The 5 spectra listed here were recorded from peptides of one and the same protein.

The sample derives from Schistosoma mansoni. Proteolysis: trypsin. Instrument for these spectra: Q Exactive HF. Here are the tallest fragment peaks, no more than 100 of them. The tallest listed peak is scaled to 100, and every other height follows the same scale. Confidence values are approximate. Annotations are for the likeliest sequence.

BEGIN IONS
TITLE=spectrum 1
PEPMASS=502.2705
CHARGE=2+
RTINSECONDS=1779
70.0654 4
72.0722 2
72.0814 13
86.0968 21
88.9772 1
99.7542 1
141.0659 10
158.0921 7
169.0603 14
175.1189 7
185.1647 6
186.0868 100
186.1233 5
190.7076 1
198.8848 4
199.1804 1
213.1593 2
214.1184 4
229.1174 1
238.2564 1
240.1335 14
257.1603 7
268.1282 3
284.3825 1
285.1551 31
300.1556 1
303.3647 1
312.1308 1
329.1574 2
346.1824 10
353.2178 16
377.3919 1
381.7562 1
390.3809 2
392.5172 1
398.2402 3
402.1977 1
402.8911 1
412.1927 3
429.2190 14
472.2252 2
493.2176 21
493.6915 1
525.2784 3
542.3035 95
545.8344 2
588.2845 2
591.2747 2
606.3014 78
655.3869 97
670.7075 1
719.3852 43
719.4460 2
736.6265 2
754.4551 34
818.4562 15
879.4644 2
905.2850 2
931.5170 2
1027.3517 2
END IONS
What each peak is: 175.1189 = y1, 346.1824 = y3, 493.2176 = y4, 606.3014 = y5, 719.3852 = y6, 818.4562 = y7, 186.0868 = b2, 285.1551 = b3, 398.2402 = b4, 329.1574 = y3-17, 429.2190 = y4-64, 542.3035 = y5-64, 655.3869 = y6-64, 754.4551 = y7-64, 169.0603 = b2-17, 268.1282 = b3-17, 158.0921 = a2, 257.1603 = a3, 185.1647 = int VI-28, 186.1233 = int NV-28, 213.1593 = int VI, 214.1184 = int NV, 72.0814 = imm V, 86.0968 = imm L/I
Peptide candidates:
1. ANVILM(ox)GNR, confident, 99%

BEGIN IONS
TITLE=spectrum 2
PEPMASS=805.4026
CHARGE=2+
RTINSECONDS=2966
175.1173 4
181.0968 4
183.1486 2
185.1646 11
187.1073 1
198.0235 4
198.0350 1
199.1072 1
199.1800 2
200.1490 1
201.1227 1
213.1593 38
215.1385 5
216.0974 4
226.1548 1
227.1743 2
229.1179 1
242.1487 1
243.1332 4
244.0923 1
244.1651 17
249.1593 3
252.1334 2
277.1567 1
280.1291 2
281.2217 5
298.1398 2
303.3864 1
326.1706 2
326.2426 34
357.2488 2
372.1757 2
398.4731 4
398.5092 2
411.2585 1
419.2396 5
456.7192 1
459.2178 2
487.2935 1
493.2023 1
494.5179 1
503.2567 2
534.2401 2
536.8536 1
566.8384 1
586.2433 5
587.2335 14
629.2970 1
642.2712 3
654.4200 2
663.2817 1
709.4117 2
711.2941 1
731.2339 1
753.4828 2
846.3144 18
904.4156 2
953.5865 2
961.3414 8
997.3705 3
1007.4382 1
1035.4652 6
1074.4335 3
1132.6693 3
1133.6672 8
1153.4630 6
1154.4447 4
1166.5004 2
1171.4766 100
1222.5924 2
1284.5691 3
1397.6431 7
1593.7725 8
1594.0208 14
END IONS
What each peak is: 175.1173 = y1, 587.2335 = y4, 846.3144 = y7, 961.3414 = y8, 1074.4335 = y9, 1171.4766 = y10, 586.2433 = y10(2+), 1284.5691 = y11, 1397.6431 = y12, 213.1593 = b2, 326.2426 = b3, 1153.4630 = y10-18, 1154.4447 = y10-17, 185.1646 = a2, 199.1800 = int IL-28, 201.1227 = int ID-28, 227.1743 = int IL, 229.1179 = int ID, 326.1706 = int PID
Peptide candidates:
1. VILIPIDGSDHC(cam)DR, confident, 99%

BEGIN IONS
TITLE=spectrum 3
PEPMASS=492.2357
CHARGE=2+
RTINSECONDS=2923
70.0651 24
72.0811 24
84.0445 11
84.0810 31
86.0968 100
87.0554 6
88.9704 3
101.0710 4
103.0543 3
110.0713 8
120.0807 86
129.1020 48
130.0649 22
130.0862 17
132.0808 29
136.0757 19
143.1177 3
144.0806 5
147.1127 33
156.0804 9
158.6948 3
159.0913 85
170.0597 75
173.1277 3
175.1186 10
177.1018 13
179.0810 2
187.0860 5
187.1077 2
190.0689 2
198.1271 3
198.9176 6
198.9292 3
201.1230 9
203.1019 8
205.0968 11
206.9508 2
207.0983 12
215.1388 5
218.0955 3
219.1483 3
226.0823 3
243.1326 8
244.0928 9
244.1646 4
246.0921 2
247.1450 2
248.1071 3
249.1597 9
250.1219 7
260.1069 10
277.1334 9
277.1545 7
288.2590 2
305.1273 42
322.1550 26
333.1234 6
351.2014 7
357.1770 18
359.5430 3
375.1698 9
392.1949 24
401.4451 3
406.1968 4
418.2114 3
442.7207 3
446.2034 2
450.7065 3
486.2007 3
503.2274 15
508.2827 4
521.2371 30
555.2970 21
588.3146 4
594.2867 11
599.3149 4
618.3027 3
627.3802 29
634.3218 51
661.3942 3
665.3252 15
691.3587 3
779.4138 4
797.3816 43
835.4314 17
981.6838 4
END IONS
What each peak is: 147.1127 = y1, 392.1949 = y3, 521.2371 = y4, 634.3218 = y5, 797.3816 = y6, 129.1020 = y1-18, 130.0862 = y1-17, 375.1698 = y3-17, 503.2274 = y4-18, 322.1550 = a2, 357.1770 = int LEN, 406.1968 = int YLE, 84.0445 = imm E-18, 84.0810 = imm K-17, 86.0968 = imm L/I, 87.0554 = imm N, 136.0757 = imm Y, 159.0913 = imm W
Peptide candidates:
1. WYLENMK, confident, 99%

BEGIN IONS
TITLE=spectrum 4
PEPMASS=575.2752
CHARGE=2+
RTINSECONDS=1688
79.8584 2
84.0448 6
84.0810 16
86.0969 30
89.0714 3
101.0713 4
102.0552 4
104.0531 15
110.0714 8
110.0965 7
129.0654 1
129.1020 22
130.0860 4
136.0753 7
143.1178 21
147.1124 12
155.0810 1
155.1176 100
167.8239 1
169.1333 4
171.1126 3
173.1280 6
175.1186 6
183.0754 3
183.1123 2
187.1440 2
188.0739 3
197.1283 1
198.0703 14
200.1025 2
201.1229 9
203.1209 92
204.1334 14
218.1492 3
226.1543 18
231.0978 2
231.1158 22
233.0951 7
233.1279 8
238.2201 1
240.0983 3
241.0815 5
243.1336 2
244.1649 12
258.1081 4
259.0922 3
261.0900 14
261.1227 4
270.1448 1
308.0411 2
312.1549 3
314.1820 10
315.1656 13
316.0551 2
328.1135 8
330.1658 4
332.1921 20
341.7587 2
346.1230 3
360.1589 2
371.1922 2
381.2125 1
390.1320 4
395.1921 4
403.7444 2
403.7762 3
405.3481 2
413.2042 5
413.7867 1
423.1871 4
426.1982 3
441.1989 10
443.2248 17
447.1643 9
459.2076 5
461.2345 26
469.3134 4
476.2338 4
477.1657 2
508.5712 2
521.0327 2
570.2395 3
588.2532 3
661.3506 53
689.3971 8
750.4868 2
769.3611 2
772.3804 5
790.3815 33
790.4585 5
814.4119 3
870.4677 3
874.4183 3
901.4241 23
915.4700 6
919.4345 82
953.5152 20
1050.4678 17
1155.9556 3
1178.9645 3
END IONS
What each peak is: 147.1124 = y1, 204.1334 = y2, 332.1921 = y3, 461.2345 = y4, 661.3506 = y6, 919.4345 = y8, 1050.4678 = y9, 231.1158 = b2, 360.1589 = b3, 129.1020 = y1-18, 130.0860 = y1-17, 314.1820 = y3-18, 315.1656 = y3-17, 443.2248 = y4-18, 772.3804 = y7-18, 901.4241 = y8-18, 203.1209 = a2, 173.1280 = int SI-28, 183.1123 = int SI-18, 201.1229 = int SI, 231.0978 = int EE-28, 233.0951 = int ME-28, 240.0983 = int EQ-18, 241.0815 = int EE-18, 243.1336 = int IE, 258.1081 = int EQ, 259.0922 = int EE, 261.0900 = int ME, 312.1549 = int ESI-18, 328.1135 = int EES-18, 330.1658 = int ESI, 346.1230 = int EES, 371.1922 = int IEQ, 390.1320 = int MEE, 459.2076 = int EESI, 477.1657 = int MEES, 84.0448 = imm E-18, 84.0810 = imm K-17, 86.0969 = imm L/I, 101.0713 = imm Q, 102.0552 = imm E, 104.0531 = imm M
Peptide candidates:
1. VMEESIEQGK, confident, 99%

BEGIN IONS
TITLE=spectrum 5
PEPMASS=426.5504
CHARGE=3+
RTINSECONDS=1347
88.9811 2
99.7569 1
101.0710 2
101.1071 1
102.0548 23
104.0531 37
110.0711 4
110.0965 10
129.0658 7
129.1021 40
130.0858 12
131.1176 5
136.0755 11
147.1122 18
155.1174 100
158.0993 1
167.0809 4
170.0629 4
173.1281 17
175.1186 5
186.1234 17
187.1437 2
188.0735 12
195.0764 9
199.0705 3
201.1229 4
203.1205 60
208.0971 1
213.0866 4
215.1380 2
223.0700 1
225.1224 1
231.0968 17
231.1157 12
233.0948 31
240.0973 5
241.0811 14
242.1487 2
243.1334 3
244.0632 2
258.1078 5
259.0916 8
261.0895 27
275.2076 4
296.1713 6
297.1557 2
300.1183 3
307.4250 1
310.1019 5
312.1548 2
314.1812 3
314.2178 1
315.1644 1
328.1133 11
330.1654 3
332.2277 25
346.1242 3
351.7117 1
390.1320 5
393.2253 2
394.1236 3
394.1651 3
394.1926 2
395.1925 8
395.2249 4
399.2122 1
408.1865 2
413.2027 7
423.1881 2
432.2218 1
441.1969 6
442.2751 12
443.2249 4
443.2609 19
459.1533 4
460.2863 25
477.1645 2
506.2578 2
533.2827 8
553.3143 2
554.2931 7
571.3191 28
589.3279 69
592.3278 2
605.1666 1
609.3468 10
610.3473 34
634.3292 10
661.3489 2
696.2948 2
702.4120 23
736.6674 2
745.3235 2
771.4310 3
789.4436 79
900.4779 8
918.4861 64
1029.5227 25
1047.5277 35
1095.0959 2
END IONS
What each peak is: 147.1122 = y1, 275.2076 = y2, 332.2277 = y3, 460.2863 = y4, 589.3279 = y5, 702.4120 = y6, 351.7117 = y6(2+), 789.4436 = y7, 395.2249 = y7(2+), 918.4861 = y8, 1047.5277 = y9, 231.1157 = b2, 129.1021 = y1-18, 130.0858 = y1-17, 314.2178 = y3-18, 442.2751 = y4-18, 443.2609 = y4-17, 571.3191 = y5-18, 771.4310 = y7-18, 900.4779 = y8-18, 1029.5227 = y9-18, 203.1205 = a2, 173.1281 = int SI-28, 186.1234 = int GK, 201.1229 = int SI, 215.1380 = int IE-28, 225.1224 = int IE-18, 231.0968 = int EE-28, 233.0948 = int ME-28, 240.0973 = int EQ-18, 241.0811 = int EE-18, 243.1334 = int IE, 258.1078 = int EQ, 259.0916 = int EE, 261.0895 = int ME, 312.1548 = int ESI-18, 314.1812 = int QGK, 328.1133 = int EES-18, 330.1654 = int ESI, 346.1242 = int EES, 390.1320 = int MEE, 443.2249 = int EQGK, 477.1645 = int MEES, 101.0710 = imm Q, 101.1071 = imm K, 102.0548 = imm E, 104.0531 = imm M
Peptide candidates:
1. VMEESIEQGKK, confident, 99%

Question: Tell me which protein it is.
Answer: Putative universal stress protein (G4VIW9).

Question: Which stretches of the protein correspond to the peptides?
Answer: VILIPIDGSDHCDR (10-23), WYLENMK (27-33), VMEESIEQGK (69-78), VMEESIEQGKK (69-79), ANVILMGNR (118-126).

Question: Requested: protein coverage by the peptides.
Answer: Together they cover 41 out of 160 residues (26%).